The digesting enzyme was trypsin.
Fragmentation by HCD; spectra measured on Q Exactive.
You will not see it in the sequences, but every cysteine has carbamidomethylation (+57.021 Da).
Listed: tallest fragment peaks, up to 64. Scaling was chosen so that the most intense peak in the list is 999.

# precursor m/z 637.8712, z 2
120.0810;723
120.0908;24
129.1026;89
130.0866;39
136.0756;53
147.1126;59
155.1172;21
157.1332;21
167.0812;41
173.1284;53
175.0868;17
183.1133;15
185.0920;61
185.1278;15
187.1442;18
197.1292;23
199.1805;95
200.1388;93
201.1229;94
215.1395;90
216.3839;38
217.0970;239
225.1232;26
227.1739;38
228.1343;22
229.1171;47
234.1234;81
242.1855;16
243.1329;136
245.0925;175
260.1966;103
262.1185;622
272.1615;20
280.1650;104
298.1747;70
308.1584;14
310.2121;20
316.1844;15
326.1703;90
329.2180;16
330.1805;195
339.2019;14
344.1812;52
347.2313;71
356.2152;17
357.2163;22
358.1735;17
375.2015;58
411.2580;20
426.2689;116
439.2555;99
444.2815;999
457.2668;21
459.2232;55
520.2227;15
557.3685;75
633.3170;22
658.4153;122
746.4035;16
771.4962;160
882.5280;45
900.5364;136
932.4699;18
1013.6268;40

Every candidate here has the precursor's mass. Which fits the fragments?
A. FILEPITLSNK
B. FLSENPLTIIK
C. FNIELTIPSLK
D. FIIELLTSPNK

The answer is C. Matches among the b and y ions: 1 for A, 2 for B, 11 for C and 1 for D.

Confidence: near certain
Explained peaks: y1 at 147.1126, y2 at 260.1966, y3 at 347.2313, y4 at 444.2815, y5 at 557.3685, y6 at 658.4153, y7 at 771.4962, y8 at 900.5364, y9 at 1013.6268, b2 at 262.1185, b3 at 375.2015, y1-H2O at 129.1026, y1-NH3 at 130.0866, y2-H2O at 242.1855, y3-H2O at 329.2180, y4-H2O at 426.2689, y8-H2O at 882.5280, b2-NH3 at 245.0925, b3-NH3 at 358.1735, a2 at 234.1234, PS-H2O internal at 167.0812, SL-CO internal at 173.1284, SL-H2O internal at 183.1133, PS internal at 185.0920, LT-CO internal at 187.1442, LT-H2O internal at 197.1292, NI-CO internal at 200.1388, SL internal at 201.1229, LT internal at 215.1395, IE-H2O internal at 225.1232, NI internal at 228.1343, IE internal at 243.1329, IPS-H2O internal at 280.1650, IPS internal at 298.1747, ELT-H2O internal at 326.1703, ELT internal at 344.1812, IEL internal at 356.2152, IPSL internal at 411.2580, IELT internal at 457.2668, imm. F at 120.0810